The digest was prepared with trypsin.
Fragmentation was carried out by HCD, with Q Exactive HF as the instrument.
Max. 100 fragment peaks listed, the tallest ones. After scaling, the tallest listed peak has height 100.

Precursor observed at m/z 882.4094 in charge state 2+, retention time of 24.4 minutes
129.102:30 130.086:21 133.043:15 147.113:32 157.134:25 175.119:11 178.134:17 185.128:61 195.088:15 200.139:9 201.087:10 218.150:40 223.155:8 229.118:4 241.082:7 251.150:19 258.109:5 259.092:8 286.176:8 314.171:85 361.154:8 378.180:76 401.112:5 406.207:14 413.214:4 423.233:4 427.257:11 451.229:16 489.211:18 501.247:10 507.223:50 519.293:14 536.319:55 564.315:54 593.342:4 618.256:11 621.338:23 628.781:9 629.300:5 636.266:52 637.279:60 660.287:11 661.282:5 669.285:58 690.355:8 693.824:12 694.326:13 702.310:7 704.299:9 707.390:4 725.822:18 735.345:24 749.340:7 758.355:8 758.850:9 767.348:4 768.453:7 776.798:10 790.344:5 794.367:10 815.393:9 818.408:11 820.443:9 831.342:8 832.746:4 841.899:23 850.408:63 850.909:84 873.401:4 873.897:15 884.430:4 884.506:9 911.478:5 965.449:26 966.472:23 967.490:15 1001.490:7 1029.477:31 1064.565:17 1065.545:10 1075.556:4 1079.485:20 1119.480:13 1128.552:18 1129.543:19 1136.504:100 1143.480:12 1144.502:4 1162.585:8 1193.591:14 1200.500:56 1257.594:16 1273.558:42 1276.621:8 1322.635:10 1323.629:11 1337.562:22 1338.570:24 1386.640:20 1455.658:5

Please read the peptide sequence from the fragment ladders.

The precursor ion at m/z 882.4094 carries charge 2+, so its neutral mass is 1762.804 Da.

With water plus a proton (19.018) as the starting point, the y ladder from the C-terminus reads:
y1 147.113: +128.095 = K
y2 218.150: +71.037 = A
y3 378.180: +160.030 = C(+57.02)
y4 507.223: +129.043 = E
y5 636.266: +129.043 = E
y 1143.480: +507.214 = a gap of unknown composition
y 1200.500: +57.020 = G
y 1337.562: +137.062 = H
Interval from the last y ion to the full peptide (MH+): 426.25 = a gap of unknown composition

Reading from the N-terminal end, the b series starts at a proton (1.007):
b2 185.128: +184.121 = a gap that may be A + L/I (this step gives no order)
b3 314.171: +129.043 = E
b4 427.257: +113.086 = L/I
b5 564.315: +137.058 = H
b6 621.338: +57.023 = G
b 1029.477: +408.139 = a gap of unknown composition
b 1128.552: +99.075 = V
b 1257.594: +129.042 = E
b 1386.640: +129.046 = E
From: last b ion; to: whole peptide (MH+ - H2O); difference: 359.16 = a gap of unknown composition

Partial sequence: {184.121}ELHG{408.139}VEEC[Carbamidomethyl]AK. I and L are not distinguished.

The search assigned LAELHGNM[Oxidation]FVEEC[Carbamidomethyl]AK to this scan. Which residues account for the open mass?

184.121 Da is LA, whose residues add up to 184.121.
408.139 Da is NM[Oxidation]F, whose residues add up to 408.147.
Peptide mass: 1762.802 Da (calculated).

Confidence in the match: confident, 99%
Assigned peaks: 129.102 -> y1-H2O; 130.086 -> y1-NH3; 133.043 -> C(cam) immonium; 147.113 -> y1; 157.134 -> a2; 185.128 -> b2; 195.088 -> int HG; 200.139 -> y2-H2O; 201.087 -> int AE; 218.150 -> y2; 223.155 -> int LH-CO; 229.118 -> int VE; 241.082 -> int EE-H2O; 251.150 -> int LH; 259.092 -> int EE; 286.176 -> a3; 314.171 -> b3; 361.154 -> y3-NH3; 378.180 -> y3; 427.257 -> b4; 451.229 -> int AELH; 489.211 -> y4-H2O; 507.223 -> y4; 536.319 -> a5; 564.315 -> b5; 593.342 -> a6; 618.256 -> y5-H2O; 621.338 -> b6; 629.300 -> b11++; 636.266 -> y5; 669.285 -> y11++; 693.824 -> b12++; 694.326 -> b12++ isotope; 725.822 -> y12++; 790.344 -> y13++; 850.408 -> parent-CH4SO++; 850.909 -> parent-CH4SO++ isotope; 873.401 -> parent-H2O++; 873.897 -> parent-NH3++; 1001.490 -> a9; 1029.477 -> b9; 1079.485 -> y9-CH4SO; 1128.552 -> b10; 1136.504 -> y10-CH4SO; 1143.480 -> y9; 1193.591 -> b11-CH4SO; 1200.500 -> y10; 1257.594 -> b11; 1273.558 -> y11-CH4SO; 1322.635 -> b12-CH4SO; 1323.629 -> b12-CH4SO isotope; 1337.562 -> y11; 1338.570 -> y11 isotope; 1386.640 -> b12